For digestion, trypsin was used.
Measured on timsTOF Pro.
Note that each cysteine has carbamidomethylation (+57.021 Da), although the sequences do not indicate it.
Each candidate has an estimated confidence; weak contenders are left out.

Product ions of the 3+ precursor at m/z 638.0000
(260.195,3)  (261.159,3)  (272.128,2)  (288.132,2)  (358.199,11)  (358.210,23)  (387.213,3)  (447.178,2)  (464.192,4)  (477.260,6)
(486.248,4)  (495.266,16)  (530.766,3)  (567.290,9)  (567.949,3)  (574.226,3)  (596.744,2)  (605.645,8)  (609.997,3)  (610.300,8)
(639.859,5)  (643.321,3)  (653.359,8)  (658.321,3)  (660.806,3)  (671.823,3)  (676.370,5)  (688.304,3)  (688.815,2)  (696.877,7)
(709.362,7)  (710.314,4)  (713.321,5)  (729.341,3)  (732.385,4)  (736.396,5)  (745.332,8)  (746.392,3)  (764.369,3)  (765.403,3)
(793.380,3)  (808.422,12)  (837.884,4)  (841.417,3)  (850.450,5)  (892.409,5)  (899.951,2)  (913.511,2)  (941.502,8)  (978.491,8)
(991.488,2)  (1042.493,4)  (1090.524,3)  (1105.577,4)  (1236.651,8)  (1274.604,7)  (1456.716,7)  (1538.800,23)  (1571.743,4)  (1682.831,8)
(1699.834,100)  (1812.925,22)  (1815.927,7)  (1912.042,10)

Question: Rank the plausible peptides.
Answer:
1. VICFRPPAYVVDHPNK, 0.99

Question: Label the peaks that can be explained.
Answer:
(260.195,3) [?]  (261.159,3) [y2]  (272.128,2) [?]  (288.132,2) [?]  (358.199,11) [?]  (358.210,23) [y3]  (387.213,3) [b6(2+)]  (447.178,2) [?]  (464.192,4) [internal DHPN]  (477.260,6) [y4-H2O]
(486.248,4) [y8(2+)]  (495.266,16) [y4]  (530.766,3) [?]  (567.290,9) [?]  (567.949,3) [?]  (574.226,3) [?]  (596.744,2) [?]  (605.645,8) [?]  (609.997,3) [?]  (610.300,8) [y5]
(639.859,5) [?]  (643.321,3) [?]  (653.359,8) [?]  (658.321,3) [?]  (660.806,3) [?]  (671.823,3) [?]  (676.370,5) [b5]  (688.304,3) [?]  (688.815,2) [?]  (696.877,7) [y12(2+)]
(709.362,7) [y6]  (710.314,4) [?]  (713.321,5) [?]  (729.341,3) [?]  (732.385,4) [?]  (736.396,5) [?]  (745.332,8) [?]  (746.392,3) [?]  (764.369,3) [?]  (765.403,3) [?]
(793.380,3) [?]  (808.422,12) [y7]  (837.884,4) [?]  (841.417,3) [y14-H2O(2+)]  (850.450,5) [?]  (892.409,5) [?]  (899.951,2) [?]  (913.511,2) [a8]  (941.502,8) [b8]  (978.491,8) [?]
(991.488,2) [?]  (1042.493,4) [?]  (1090.524,3) [?]  (1105.577,4) [?]  (1236.651,8) [y11]  (1274.604,7) [?]  (1456.716,7) [?]  (1538.800,23) [?]  (1571.743,4) [?]  (1682.831,8) [y14-NH3]
(1699.834,100) [y14]  (1812.925,22) [y15]  (1815.927,7) [?]  (1912.042,10) [?]

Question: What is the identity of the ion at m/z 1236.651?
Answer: mz=1236.651; ion=y11; description=the last 11 residues (PPAYVVDHPNK), charge 1+

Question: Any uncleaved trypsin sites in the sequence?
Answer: None were missed.

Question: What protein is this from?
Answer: Glycosyltransferase (CCNA_01065, A0A0H3C5G2), residues 68 to 83.